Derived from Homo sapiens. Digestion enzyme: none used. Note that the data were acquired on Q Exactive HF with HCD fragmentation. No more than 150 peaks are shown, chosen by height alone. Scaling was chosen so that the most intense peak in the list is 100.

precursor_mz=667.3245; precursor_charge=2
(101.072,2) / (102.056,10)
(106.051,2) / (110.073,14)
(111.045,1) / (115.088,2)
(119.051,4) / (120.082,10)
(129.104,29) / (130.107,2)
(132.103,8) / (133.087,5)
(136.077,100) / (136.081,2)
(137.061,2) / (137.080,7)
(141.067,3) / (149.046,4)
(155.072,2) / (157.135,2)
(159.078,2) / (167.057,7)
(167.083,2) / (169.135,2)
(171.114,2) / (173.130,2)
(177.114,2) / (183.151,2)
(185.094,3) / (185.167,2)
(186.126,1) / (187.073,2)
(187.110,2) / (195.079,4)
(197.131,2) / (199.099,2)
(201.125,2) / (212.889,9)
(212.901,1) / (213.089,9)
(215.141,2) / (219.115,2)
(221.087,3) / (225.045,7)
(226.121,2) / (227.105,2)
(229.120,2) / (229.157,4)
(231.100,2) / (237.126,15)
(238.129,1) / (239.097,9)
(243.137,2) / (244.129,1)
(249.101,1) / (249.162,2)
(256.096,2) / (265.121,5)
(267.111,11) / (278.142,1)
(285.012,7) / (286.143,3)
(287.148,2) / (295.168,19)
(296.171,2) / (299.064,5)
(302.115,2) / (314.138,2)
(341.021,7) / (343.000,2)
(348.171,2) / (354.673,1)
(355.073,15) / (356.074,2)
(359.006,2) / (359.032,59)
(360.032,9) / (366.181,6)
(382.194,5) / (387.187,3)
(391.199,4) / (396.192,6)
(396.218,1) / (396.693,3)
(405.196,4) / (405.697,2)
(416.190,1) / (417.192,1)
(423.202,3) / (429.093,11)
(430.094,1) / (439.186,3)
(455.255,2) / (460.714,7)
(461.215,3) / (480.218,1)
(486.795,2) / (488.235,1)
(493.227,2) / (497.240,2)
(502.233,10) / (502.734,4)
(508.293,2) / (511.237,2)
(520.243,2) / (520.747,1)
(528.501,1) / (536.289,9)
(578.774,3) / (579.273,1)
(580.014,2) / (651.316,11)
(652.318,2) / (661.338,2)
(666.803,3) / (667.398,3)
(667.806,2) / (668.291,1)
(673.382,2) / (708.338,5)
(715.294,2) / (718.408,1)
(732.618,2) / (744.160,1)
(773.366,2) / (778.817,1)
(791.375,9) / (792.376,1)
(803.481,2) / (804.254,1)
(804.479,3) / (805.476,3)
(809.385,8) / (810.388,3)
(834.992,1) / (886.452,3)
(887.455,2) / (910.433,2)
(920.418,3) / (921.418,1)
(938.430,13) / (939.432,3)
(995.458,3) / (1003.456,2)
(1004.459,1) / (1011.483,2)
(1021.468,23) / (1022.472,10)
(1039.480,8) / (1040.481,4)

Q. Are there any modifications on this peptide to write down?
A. None.

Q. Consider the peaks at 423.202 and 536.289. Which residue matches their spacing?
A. With a residue mass of 113.084, leucine or isoleucine (L/I) matches the gap of 113.087.

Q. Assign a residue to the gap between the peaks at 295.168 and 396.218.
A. The residue matching the gap of 101.050 is threonine (T), residue mass 101.048.

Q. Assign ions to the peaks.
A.
ion	m/z
imm Y	136.077
b10-H2O	1021.468
y2	295.168
int TY-CO	237.126
imm H	110.073
b9	938.430
b6	651.316
b2	267.111
imm E	102.056
b10-H2O isotope	1022.472
b5	536.289
b8-H2O	791.375
int TE-H2O	213.089
b10	1039.480
b8	809.385
y1	132.103
b9-H2O++	460.714
imm Y isotope	137.080
b8-H2O++	396.192
b3	366.181
int TY	265.121
b7	708.338
b10 isotope	1040.481
b8++	405.196
int EVG	286.143
b8 isotope	810.388
b9 isotope	939.432
int GT-H2O	141.067
b9-H2O++ isotope	461.215
b4	423.202
b9-H2O	920.418
int LDGT	387.187
b8-H2O++ isotope	396.693
a10	1011.483
int EV	229.120
b10++	520.243
b6 isotope	652.318
int TE	231.100
b3-H2O	348.171
b10-H2O++	511.237
y2 isotope	296.171
a5	508.293
int GT	159.078
int GL	171.114
a9	910.433
int EV-CO	201.125
b8++ isotope	405.697
int EVG isotope	287.148
b9-H2O isotope	921.418
b10++ isotope	520.747
b7++	354.673
b8-H2O isotope	792.376
int TY-CO isotope	238.129
b2-H2O	249.101
y3	396.218

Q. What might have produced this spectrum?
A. HEVGLDGTETYL
Posterior probability: 99%

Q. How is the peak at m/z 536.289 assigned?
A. mz=536.289; ion=b5; description=the first 5 residues (HEVGL), charge 1+

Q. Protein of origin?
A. Mediator of RNA polymerase II transcription subunit 17 (MED17, Q9NVC6), residues 20 to 31.

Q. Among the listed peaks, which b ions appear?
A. b2, b3, b4, b5, b6, b7, b8, b9 and b10.